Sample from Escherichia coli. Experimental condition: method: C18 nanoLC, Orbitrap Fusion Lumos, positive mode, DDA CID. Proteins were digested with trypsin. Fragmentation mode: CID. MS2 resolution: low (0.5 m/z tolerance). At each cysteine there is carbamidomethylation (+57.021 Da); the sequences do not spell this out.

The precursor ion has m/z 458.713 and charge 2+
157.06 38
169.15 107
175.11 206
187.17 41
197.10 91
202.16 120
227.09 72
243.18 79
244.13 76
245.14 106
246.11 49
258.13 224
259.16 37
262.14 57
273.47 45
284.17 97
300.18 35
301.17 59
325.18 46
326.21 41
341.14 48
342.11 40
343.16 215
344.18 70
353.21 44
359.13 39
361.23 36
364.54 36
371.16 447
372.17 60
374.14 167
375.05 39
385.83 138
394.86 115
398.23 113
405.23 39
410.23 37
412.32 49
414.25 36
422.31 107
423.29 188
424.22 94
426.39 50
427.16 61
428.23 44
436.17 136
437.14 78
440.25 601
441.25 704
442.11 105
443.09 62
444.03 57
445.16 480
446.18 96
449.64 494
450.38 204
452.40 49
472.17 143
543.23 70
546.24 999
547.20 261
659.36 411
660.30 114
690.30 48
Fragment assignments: 227.09 (y(2) +AH), 374.14 (y(3) +M[+15.9949]), 445.16 (y(4) +A), 546.24 (y(5) +T), 659.36 (y(6) +I), 394.86 (y(7)++ +E), 423.29 (y(8)++ +G), 258.13 (b(3) +AGE), 371.16 (b(4) +I), 472.17 (b(5) +T), 543.23 (b(6) +A), 690.30 (b(7) +M[+15.9949]), 427.16 (y(4)-H2O), 353.21 (b(4)-H2O), 343.16 (a(4)), 449.64 (precursor-H2O++), 372.17 (b(4) 13C), 375.05 (y(3) 13C), 446.18 (y(4) 13C), 547.20 (y(5) 13C), 660.30 (y(6) 13C)
Match: AGEITAM[+15.9949]AH
Confidence: 99%
Matched intensity: 52%; Protein match: Xaa-Pro aminopeptidase (pepP, P15034); Location: 188-196; Protein's organism: Escherichia coli; Cleavage: one end was not made by the enzyme